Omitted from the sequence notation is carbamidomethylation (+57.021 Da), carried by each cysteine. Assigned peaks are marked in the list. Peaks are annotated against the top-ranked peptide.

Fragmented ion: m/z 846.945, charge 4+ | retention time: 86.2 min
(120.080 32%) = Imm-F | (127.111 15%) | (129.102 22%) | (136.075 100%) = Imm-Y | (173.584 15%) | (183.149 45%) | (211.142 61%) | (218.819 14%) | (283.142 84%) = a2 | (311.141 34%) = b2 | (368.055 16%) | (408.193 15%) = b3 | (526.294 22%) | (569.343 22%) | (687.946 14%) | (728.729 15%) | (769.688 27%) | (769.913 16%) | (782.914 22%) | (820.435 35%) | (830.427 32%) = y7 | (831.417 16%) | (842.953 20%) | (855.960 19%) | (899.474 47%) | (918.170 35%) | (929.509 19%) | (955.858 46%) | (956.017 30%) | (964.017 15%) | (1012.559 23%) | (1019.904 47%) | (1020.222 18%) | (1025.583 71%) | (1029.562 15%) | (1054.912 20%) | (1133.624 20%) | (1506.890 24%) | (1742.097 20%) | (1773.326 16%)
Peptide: YFPIIDELKNQIISATTSNAHVVLQNDNAR [60%]
Precursor neutral mass: 3383.751 Da

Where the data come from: The specimen is from Homo sapiens. Digestion protease: trypsin. How were the ions fragmented? By HCD.